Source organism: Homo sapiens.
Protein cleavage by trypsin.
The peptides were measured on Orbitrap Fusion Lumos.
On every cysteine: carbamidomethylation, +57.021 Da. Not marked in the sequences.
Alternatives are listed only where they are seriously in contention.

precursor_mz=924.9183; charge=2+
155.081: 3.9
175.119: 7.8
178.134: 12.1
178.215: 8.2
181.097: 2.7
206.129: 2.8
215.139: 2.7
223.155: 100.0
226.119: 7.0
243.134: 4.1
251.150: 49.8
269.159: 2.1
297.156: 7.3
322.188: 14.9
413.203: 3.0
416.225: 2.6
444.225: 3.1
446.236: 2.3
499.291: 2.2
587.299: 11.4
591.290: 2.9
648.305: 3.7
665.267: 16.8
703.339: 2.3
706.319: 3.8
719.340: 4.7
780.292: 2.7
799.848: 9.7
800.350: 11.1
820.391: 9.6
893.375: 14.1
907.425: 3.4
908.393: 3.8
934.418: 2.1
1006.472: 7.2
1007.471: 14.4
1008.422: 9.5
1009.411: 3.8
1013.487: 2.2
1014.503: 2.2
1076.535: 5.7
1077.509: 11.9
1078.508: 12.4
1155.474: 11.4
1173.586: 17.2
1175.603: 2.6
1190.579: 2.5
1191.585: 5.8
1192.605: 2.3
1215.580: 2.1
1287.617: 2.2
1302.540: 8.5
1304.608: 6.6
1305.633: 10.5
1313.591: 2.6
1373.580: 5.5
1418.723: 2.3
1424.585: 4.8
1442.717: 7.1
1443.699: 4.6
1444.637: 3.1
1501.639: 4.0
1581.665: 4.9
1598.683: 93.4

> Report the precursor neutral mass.
1847.822 Da; that is (m/z − 1.00728) times 2.

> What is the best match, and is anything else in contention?
HIPGAAFFDIDQCSDR
Confidence: confident, 99%
Other possibilities: none close

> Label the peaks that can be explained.
155.081 int PG, 175.119 y1, 223.155 a2, 226.119 int PGA, 251.150 b2, 297.156 int PGAA, 444.225 int PGAAF, 591.290 int PGAAFF, 648.305 b12-NH3(2+), 665.267 y5, 780.292 y6, 799.848 y14(2+), 800.350 y14(2+) M+1, 893.375 y7, 1155.474 y9, 1302.540 y10, 1373.580 y11, 1501.639 y13, 1581.665 y14-NH3, 1598.683 y14

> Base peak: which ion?
Ion: a2. m/z: 223.155. Corresponds to the first 2 residues (HI), charge 1+, minus CO.